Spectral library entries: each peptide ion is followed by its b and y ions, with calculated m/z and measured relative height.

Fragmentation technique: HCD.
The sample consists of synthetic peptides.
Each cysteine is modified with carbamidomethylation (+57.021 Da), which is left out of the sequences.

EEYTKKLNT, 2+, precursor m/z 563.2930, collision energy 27
[120.066 70] [y1] [234.108 220] [y2] [259.092 629] [b2]
[347.193 40] [y3] [352.719 60] [y6²⁺] [422.156 70] [b3]
[434.250 999] [y7²⁺] [446.742 20] [b7²⁺] [475.287 190] [y4]
[498.772 370] [y8²⁺] [503.764 639] [b8²⁺] [523.203 30] [b4]
[603.382 190] [y5] [704.430 250] [y6] [779.393 40] [b6]
[867.493 310] [y7] [892.477 80] [b7] [996.536 10] [y8]
[1006.520 20] [b8]

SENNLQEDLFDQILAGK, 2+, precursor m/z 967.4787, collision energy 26
[147.113 80] [y1] [204.134 649] [y2] [217.082 130] [b2]
[275.171 769] [y3] [331.125 120] [b3] [388.255 719] [y4]
[445.168 340] [b4] [501.340 190] [y5] [558.252 739] [b5]
[629.398 170] [y6] [686.310 160] [b6] [688.856 40] [y12²⁺]
[744.425 400] [y7] [745.398 30] [y13²⁺] [802.420 20] [y14²⁺]
[815.353 110] [b7] [859.441 120] [y15²⁺] [891.493 500] [y8]
[930.380 100] [b8] [1004.578 320] [y9] [1043.464 90] [b9]
[1119.604 639] [y10] [1190.532 60] [b10] [1248.647 969] [y11]
[1305.559 40] [b11] [1376.706 999] [y12] [1433.618 70] [b12]
[1489.790 260] [y13] [1546.702 120] [b13] [1603.833 90] [y14]
[1659.786 60] [b14] [1717.875 20] [y15] [1730.823 50] [b15]

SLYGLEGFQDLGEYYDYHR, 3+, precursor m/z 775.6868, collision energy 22
[175.119 35] [y1] [201.123 383] [b2] [238.124 23] [y3²⁺]
[312.178 23] [y2] [364.187 116] [b3] [421.208 128] [b4]
[458.701 35] [y6²⁺] [475.241 35] [y3] [534.292 93] [b5]
[551.733 35] [y8²⁺] [590.268 46] [y4] [608.275 23] [y9²⁺]
[663.335 58] [b6] [665.789 35] [y10²⁺] [729.818 70] [y11²⁺]
[753.331 58] [y5] [803.352 81] [y12²⁺] [831.863 662] [y13²⁺]
[896.384 720] [y14²⁺] [916.395 58] [y6] [952.926 209] [y15²⁺]
[981.437 999] [y16²⁺] [1045.437 23] [y7] [1062.969 999] [y17²⁺]
[1102.459 116] [y8] [1110.510 12] [b10] [1215.543 35] [y9]
[1330.570 35] [y10]

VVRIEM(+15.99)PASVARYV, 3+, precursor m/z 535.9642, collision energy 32
[199.144 40] [b2] [281.150 10] [y2] [299.190 70] [b5²⁺]
[355.245 30] [b3] [372.707 519] [b6²⁺] [421.234 50] [b7²⁺]
[431.743 80] [y8²⁺] [437.251 20] [y3] [456.752 30] [b8²⁺]
[468.329 20] [b4] [500.268 20] [b9²⁺] [508.288 220] [y4]
[597.372 290] [b5] [607.356 190] [y5] [663.372 10] [b12²⁺]
[694.388 999] [y6] [704.374 40] [y12²⁺] [744.407 609] [b6]
[744.903 10] [b13²⁺] [753.909 30] [y13²⁺] [765.425 110] [y7]
[862.478 210] [y8] [912.497 20] [b8] [999.529 10] [b9]

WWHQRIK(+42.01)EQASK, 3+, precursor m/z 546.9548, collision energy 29
[147.113 80] [y1] [234.145 70] [y2] [305.182 30] [y3]
[373.166 60] [b2] [423.240 60] [y7²⁺] [433.241 40] [y4]
[501.291 40] [y8²⁺] [510.225 40] [b3] [562.283 30] [y5]
[565.320 220] [y9²⁺] [603.812 40] [b8²⁺] [633.849 999] [y10²⁺]
[667.841 40] [b9²⁺] [703.360 40] [b10²⁺] [726.889 430] [y11²⁺]
[732.389 40] [y6] [746.876 150] [b11²⁺]

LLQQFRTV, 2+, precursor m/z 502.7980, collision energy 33
[118.086 120] [y1] [219.134 40] [y2] [227.175 150] [b2]
[355.234 20] [b3] [375.235 110] [y3] [389.714 20] [y6²⁺]
[483.293 10] [b4] [522.303 290] [y4] [650.362 519] [y5]
[778.421 999] [y6] [786.462 20] [b6] [891.505 210] [y7]

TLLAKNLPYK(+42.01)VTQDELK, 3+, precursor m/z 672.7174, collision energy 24
[147.113 30] [y1] [215.139 260] [b2] [260.197 30] [y2]
[328.223 50] [b3] [367.190 20] [y6²⁺] [389.239 20] [y3]
[416.724 20] [y7²⁺] [426.271 30] [b8²⁺] [501.777 50] [y8²⁺]
[504.266 30] [y4] [592.856 140] [b10²⁺] [631.835 210] [y10²⁺]
[632.325 100] [y5] [641.398 20] [b6] [642.390 40] [b11²⁺]
[688.377 20] [y11²⁺] [692.914 10] [b12²⁺] [733.373 300] [y6]
[754.482 120] [b7] [809.446 120] [y13²⁺] [832.441 330] [y7]
[844.965 370] [y14²⁺] [901.507 999] [y15²⁺] [958.049 20] [y16²⁺]
[1002.547 100] [y8] [1014.598 40] [b9] [1165.610 30] [y9]
[1184.704 30] [b10] [1262.663 110] [y10]

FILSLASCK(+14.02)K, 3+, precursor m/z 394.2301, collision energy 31
[147.113 40] [y1] [261.160 240] [b2] [289.223 160] [y2]
[304.165 150] [y5²⁺] [360.707 260] [y6²⁺] [404.223 500] [y7²⁺]
[449.254 130] [y3] [460.765 370] [y8²⁺] [461.276 90] [b4]
[517.307 30] [y9²⁺] [536.286 629] [y4] [607.323 999] [y5]
[720.407 519] [y6] [807.439 909] [y7] [920.523 70] [y8]

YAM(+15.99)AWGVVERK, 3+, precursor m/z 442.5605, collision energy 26
[147.113 110] [y1] [152.111 20] [y2²⁺] [235.108 280] [b2]
[266.166 200] [y4²⁺] [303.214 120] [y2] [315.700 70] [y5²⁺]
[344.211 110] [y6²⁺] [382.143 140] [b3] [432.257 380] [y3]
[437.251 180] [y7²⁺] [453.180 40] [b4] [472.769 340] [y8²⁺]
[531.325 999] [y4] [546.287 749] [y9²⁺] [581.805 869] [y10²⁺]
[630.393 180] [y5] [687.415 849] [y6] [696.281 220] [b6]
[873.494 310] [y7] [944.531 210] [y8]

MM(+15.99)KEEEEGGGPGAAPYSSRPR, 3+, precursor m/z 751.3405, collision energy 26
[272.172 80] [y2] [279.083 290] [b2] [407.178 70] [b3]
[431.730 230] [y7²⁺] [467.249 130] [y8²⁺] [536.221 130] [b4]
[579.804 110] [y11²⁺] [636.826 110] [y13²⁺] [665.263 70] [b5]
[665.337 310] [y14²⁺] [729.858 300] [y15²⁺] [794.306 50] [b6]
[794.379 330] [y16²⁺] [858.900 569] [y17²⁺] [862.453 80] [y7]
[923.422 739] [y18²⁺] [987.469 999] [y19²⁺] [1390.561 70] [b14]

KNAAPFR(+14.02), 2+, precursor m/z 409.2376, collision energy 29
[189.135 130] [y1] [243.145 60] [b2] [314.182 30] [b3]
[385.219 30] [b4] [433.256 360] [y3] [504.293 230] [y4]
[575.330 579] [y5] [689.373 999] [y6]